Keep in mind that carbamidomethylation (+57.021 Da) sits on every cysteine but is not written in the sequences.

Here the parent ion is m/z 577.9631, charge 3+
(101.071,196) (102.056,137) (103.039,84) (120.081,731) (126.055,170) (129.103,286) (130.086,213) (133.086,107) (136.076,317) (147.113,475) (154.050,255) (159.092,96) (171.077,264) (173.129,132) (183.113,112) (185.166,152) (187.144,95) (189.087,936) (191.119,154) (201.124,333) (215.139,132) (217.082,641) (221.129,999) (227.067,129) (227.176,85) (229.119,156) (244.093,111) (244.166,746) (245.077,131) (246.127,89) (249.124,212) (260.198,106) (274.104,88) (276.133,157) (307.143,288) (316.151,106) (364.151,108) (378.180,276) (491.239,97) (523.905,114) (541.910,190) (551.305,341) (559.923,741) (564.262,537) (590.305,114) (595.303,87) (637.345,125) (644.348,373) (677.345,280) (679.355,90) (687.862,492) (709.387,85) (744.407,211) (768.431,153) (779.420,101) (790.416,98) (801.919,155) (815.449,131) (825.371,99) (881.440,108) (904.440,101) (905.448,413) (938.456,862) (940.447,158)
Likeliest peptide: EDLSWARTLQEQQK
Assignment confidence: 0.90
Competing matches: none in contention
Elemental formula: C74H118N22O26
Calculated monoisotopic mass: 1730.8588 Da
From protein: Tetratricopeptide repeat protein 33 (TTC33, Q6PID6)
Position in protein: 166-179
Protein's organism: Homo sapiens
Residues whose order the peaks leave open: A6-Q13
Peak annotations: Imm-Q (101.071); a1 (102.056); y1-H2O (129.103); y1-NH3 (130.086); y1 (147.113); Imm-W (159.092); a2 (217.082); b2-H2O (227.067); b2 (245.077); internal-DLS (316.151); y9++ (551.305); y10++ (644.348); y11-NH3++ (679.355); y11++ (687.862); y12++ (744.407); y13++ (801.919)

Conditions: The sample material stems from Homo sapiens. The sample: material: colorectal tissue, microdissected cells (FFPE); clinical group: adenoma. For digestion, trypsin was used. Acquired with HCD fragmentation.